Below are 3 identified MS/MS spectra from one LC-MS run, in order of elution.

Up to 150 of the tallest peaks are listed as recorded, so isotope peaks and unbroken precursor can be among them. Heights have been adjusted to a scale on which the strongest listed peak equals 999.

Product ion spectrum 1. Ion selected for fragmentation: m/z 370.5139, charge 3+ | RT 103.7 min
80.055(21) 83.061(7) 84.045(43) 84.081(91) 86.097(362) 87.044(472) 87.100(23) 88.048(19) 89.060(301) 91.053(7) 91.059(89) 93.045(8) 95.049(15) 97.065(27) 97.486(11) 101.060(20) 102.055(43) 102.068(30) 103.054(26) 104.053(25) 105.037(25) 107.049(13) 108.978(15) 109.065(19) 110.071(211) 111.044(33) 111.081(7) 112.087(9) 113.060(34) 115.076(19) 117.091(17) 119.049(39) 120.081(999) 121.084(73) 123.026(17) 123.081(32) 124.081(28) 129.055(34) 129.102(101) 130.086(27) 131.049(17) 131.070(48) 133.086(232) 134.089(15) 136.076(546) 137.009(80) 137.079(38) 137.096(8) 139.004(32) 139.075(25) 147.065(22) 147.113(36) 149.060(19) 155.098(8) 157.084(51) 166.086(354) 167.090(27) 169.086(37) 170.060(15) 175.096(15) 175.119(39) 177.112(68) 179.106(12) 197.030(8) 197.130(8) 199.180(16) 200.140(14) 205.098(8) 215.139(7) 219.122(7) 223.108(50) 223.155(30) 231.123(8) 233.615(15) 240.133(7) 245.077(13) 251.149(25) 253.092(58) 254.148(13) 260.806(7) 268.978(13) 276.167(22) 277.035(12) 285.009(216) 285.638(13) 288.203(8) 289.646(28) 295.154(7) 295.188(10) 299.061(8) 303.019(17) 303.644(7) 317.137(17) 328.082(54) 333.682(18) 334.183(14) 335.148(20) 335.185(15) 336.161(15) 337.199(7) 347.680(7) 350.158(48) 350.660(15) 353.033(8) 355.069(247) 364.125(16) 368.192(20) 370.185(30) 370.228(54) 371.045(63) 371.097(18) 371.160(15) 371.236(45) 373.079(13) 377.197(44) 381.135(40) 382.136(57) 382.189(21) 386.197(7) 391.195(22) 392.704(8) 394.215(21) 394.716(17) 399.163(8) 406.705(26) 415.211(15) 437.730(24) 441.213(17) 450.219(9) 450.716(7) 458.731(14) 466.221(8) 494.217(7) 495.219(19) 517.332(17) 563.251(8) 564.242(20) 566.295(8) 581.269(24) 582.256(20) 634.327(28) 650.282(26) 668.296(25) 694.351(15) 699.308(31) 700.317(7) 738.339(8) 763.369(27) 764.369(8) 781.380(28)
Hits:
1. AKHDELSYF (confidence 0.98)
Modifications: none
Elemental formula: C51H72N12O16
Bond coverage: 6 of 8
Explained peaks: imm(F) at 120.081; imm(Y) at 136.076; imm(L/I) at 86.097; y1 at 166.086; imm(H) at 110.071; imm(K-NH3) at 84.081; imm(F)+i at 121.084; internal HD at 253.092; internal HDE at 382.136; imm(E-H2O) at 84.045; imm(E) at 102.055; imm(Y)+i at 137.079; b7 at 781.380; y1+i at 167.090; b7-H2O at 763.369; b5 at 581.269; imm(L/I)+i at 87.100; b7(2+) at 391.195; b7-H2O(2+) at 382.189; b5-NH3 at 564.242; internal HDEL at 495.219; internal HDE-H2O at 364.125; b6 at 694.351; b2 at 200.140; internal DE at 245.077; b7-H2O+i at 764.369; b5-H2O at 563.251; b3 at 337.199; b6(2+) at 347.680

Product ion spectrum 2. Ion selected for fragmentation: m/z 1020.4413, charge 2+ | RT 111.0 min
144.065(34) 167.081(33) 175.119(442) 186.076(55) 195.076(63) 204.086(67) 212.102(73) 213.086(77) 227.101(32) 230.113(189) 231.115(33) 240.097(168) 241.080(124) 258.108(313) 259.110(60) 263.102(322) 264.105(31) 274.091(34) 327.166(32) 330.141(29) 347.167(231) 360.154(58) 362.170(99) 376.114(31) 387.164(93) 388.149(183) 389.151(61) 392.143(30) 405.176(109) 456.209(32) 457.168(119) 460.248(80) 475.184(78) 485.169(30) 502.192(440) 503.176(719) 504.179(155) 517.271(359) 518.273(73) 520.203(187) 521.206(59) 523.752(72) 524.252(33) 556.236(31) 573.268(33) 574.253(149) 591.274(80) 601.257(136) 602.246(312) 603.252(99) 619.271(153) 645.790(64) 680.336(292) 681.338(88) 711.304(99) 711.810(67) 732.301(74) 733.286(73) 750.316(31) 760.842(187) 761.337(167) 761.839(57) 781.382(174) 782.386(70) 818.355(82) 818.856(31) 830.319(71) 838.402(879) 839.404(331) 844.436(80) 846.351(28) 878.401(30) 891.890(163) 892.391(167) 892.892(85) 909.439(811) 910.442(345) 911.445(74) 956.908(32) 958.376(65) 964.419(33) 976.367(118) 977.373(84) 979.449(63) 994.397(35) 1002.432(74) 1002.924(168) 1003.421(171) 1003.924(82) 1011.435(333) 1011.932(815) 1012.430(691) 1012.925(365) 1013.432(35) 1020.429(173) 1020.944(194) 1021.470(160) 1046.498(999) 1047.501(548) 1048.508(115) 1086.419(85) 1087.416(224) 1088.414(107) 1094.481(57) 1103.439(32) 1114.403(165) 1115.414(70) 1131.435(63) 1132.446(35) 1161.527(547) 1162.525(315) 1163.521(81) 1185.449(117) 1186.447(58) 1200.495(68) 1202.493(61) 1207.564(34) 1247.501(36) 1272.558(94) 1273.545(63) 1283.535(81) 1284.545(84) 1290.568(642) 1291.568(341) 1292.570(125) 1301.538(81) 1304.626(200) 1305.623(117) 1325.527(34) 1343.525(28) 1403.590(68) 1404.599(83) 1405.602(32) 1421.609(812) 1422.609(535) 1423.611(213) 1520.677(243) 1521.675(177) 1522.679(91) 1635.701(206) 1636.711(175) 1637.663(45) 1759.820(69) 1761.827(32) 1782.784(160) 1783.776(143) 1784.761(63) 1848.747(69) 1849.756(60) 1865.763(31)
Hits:
1. QEFDVMEDHAGTYGLGDR (confidence 0.99)
Modifications: none
Elemental formula: C86H126N24O32S
Bond coverage: 15 of 17
Explained peaks: y10 at 1046.498; y8 at 838.402; prec-NH3(2+) at 1011.932; y13 at 1421.609; y9 at 909.439; b4-NH3 at 503.176; prec-NH3(2+)+i at 1012.430; y12 at 1290.568; y10+i at 1047.501; y11 at 1161.527; y13+i at 1422.609; y1 at 175.119; b4-H2O at 502.192; prec-NH3(2+)+2i at 1012.925; y5 at 517.271; y9+i at 910.442; y12+i at 1291.568; prec-H2O(2+) at 1011.435; y8+i at 839.404; internal FD at 263.102; y11+i at 1162.525; b2 at 258.108; b5-NH3 at 602.246; y6 at 680.336; y14 at 1520.677; y3 at 347.167; y13+2i at 1423.611; y15 at 1635.701; a2 at 230.113; y14(2+) at 760.842; b4 at 520.203; b3-NH3 at 388.149; y14+i at 1521.675; y15+i at 1636.711; y7 at 781.382; b2-H2O at 240.097; y16(2+)+i at 892.391; y14(2+)+i at 761.337; b9-NH3 at 1114.403; y16(2+) at 891.890; y16 at 1782.784; b4-NH3+i at 504.179; b5 at 619.271; y16+i at 1783.776; b5-H2O at 601.257; y12+2i at 1292.570; b2-NH3 at 241.080; b8-H2O at 976.367; b10-NH3 at 1185.449; y10+2i at 1048.508; b3 at 405.176; internal FDV at 362.170; b5-NH3+i at 603.252; y13(2+) at 711.304; y12-H2O at 1272.558; b3-H2O at 387.164; y14+2i at 1522.679; y6+i at 681.338; y16(2+)+2i at 892.892; b8-H2O+i at 977.373; y13-H2O+i at 1404.599; y15(2+) at 818.355; y11+2i at 1163.521; y4 at 460.248; a5 at 591.274; internal DVME at 475.184; y9+2i at 911.445; b6-H2O at 732.301; b6-NH3 at 733.286; y5+i at 518.273; y10(2+) at 523.752; y7+i at 782.386; b9-NH3+i at 1115.414; b17-NH3 at 1848.747; y13-H2O at 1403.590; y13(2+)+i at 711.810; y12(2+) at 645.790; b9 at 1131.435; y12-NH3 at 1273.545; b3-NH3+i at 389.151; b2+i at 259.110; b17-NH3+i at 1849.756; b4+i at 521.206; b10-NH3+i at 1186.447; y14(2+)+2i at 761.839; b9+i at 1132.446; prec-NH3(2+)+3i at 1013.432; internal VM at 231.115; y10(2+)+i at 524.252; a9 at 1103.439; y13-H2O+2i at 1405.602; y15(2+)+i at 818.856; internal FD+i at 264.105; b17 at 1865.763; b6 at 750.316; internal MED at 376.114; internal EFD at 392.143; y3-NH3 at 330.141; b12-NH3 at 1343.525

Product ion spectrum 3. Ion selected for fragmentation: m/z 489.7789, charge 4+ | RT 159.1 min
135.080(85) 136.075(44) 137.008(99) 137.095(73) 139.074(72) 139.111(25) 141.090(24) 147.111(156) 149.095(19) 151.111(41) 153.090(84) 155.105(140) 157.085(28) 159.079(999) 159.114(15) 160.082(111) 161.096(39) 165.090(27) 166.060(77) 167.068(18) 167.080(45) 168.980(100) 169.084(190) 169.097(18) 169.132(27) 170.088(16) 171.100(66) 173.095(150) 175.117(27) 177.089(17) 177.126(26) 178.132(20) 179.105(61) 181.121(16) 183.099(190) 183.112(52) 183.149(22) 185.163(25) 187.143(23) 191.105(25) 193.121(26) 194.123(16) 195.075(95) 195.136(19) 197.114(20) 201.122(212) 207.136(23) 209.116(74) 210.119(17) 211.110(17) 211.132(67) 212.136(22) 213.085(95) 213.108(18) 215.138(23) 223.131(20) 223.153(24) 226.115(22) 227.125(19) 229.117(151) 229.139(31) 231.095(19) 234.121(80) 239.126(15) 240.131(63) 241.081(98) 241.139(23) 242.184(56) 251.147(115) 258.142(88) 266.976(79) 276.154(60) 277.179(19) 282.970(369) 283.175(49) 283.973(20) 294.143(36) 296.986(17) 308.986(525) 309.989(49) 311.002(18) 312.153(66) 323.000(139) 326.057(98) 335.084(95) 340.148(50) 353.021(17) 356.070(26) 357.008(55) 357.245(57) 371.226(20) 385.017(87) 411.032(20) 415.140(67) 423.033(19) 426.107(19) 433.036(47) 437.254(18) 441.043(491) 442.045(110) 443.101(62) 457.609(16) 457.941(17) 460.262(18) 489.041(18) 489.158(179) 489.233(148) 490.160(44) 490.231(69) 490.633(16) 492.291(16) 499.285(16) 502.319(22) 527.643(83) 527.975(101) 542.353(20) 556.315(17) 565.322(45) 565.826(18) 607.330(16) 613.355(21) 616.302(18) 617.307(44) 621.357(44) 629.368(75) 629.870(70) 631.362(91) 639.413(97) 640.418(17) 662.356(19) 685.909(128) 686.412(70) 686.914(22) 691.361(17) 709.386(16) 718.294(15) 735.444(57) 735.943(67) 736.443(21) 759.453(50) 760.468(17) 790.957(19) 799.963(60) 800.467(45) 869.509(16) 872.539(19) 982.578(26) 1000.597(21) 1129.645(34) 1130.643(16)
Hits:
1. EEVEVLKEQIKELIEK (confidence 0.90)
Modifications: none
Elemental formula: C87H150N20O30
Bond coverage: 12 of 15
Explained peaks: y1 at 147.111; y11(2+) at 685.909; b2-H2O at 241.081; y5 at 631.362; y2-H2O at 258.142; y10(2+) at 629.368; y11(2+)+i at 686.412; y10(2+)+i at 629.870; y12(2+)+i at 735.943; y2 at 276.154; y13(2+) at 799.963; y12(2+) at 735.444; b3-H2O at 340.148; y6 at 759.453; y9(2+) at 565.322; y13(2+)+i at 800.467; y9 at 1129.645; y8-H2O at 982.578; y11(2+)+2i at 686.914; y4 at 502.319; y5-H2O at 613.355; y8 at 1000.597; y12(2+)+2i at 736.443; y3-H2O at 371.226; y7 at 872.539; y13-H2O(2+) at 790.957; a2 at 231.095; y9(2+)+i at 565.826; y11(3+)+i at 457.941; y9-H2O(2+) at 556.315; y9+i at 1130.643; y8-NH3(2+) at 492.291; y11(3+) at 457.609

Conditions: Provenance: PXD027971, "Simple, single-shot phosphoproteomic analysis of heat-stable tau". Species in the dataset: Macaca mulatta and Rattus norvegicus. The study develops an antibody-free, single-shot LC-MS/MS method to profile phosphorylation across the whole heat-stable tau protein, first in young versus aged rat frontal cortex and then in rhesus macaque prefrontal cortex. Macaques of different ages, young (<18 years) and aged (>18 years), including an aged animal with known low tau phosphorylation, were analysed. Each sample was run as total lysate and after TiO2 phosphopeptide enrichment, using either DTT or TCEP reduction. Protein cleavage by trypsin. The peptides were measured on Q Exactive.